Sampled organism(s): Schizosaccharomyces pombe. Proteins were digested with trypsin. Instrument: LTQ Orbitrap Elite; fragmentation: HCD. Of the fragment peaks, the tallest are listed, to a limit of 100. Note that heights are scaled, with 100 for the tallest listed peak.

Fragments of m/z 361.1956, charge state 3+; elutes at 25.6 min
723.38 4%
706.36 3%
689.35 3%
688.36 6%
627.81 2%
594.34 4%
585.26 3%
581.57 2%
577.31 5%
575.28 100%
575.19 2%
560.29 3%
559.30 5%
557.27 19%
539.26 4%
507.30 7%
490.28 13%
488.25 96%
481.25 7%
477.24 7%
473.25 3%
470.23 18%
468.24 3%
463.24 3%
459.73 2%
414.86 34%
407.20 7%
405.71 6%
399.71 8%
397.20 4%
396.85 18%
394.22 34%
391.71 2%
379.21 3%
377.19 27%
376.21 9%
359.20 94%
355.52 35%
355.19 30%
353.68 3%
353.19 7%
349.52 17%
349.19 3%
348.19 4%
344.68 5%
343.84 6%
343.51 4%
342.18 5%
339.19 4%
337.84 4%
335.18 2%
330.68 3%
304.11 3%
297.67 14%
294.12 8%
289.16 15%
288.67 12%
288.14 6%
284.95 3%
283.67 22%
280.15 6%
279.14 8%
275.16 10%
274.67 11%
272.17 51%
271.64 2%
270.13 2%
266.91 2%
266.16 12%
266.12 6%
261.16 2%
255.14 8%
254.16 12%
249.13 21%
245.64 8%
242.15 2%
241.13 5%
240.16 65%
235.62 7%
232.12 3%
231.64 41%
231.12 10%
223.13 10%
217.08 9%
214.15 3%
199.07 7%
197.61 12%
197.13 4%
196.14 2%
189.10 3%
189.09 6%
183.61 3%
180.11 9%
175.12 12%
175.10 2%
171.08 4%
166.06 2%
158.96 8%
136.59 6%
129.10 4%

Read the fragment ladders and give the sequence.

The precursor is at m/z 361.1956, its charge is 3+, and its neutral mass is 1080.565 Da.

y series from the C-terminal end, starting value H2O + H+ (19.018):
y1 175.12: +156.10 = R
y2 272.17: +97.05 = P
y3 359.20: +87.03 = S
y4 488.25: +129.05 = E
y5 575.28: +87.03 = S
y6 688.36: +113.08 = L/I
Taking the last y ion from MH+ leaves 393.21 = an unresolved gap

b ions read from the N-terminal end; the starting point is a proton (1.007):
b2 266.16: +265.15 = tentatively H + K, order unknown
b3 394.22: +128.06 = Q
b4 507.30: +113.08 = L/I
b5 594.34: +87.04 = S
b6 723.38: +129.04 = E
From the last b ion to the whole peptide (MH+, less water): 340.18 = an unresolved gap

Together the steps give [265.15]QLSESPR, with each open stretch written as its mass. Read L as L or I.

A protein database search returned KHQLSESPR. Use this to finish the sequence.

265.15 Da is KH, whose residues add up to 265.154.
Total: 1080.568 Da calculated, 1080.565 Da from the precursor.

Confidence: confident, 99%
Assignments: y2++ (136.59) | y1 (175.12) | y3++ (180.11) | SE-CO internal (189.09) | b3-NH3++ (189.10) | b3++ (197.61) | SE-H2O internal (199.07) | QL-CO internal (214.15) | SE internal (217.08) | y4-H2O++ (235.62) | QL internal (242.15) | b4-NH3++ (245.64) | b2-NH3 (249.13) | b4++ (254.16) | y2-NH3 (255.14) | HQ internal (266.12) | b2 (266.16) | y2 (272.17) | y5-H2O++ (279.14) | y5++ (288.14) | b5-H2O++ (288.67) | b5-NH3++ (289.16) | b5++ (297.67) | SES internal (304.11) | y3-NH3 (342.18) | b6-H2O++ (353.19) | b6-NH3++ (353.68) | prec-H2O+++ (355.19) | prec-NH3+++ (355.52) | y3 (359.20) | b3-H2O (376.21) | b3-NH3 (377.19) | HQL internal (379.21) | b3 (394.22) | b7-NH3++ (397.20) | y7-H2O++ (399.71) | b7++ (405.71) | y8-H2O++ (468.24) | y4-H2O (470.23) | y8++ (477.24) | y4 (488.25) | b4-NH3 (490.28) | b4 (507.30) | y5-H2O (557.27) | y5 (575.28) | b5-NH3 (577.31) | b5 (594.34) | y6 (688.36) | b6-NH3 (706.36) | b6 (723.38)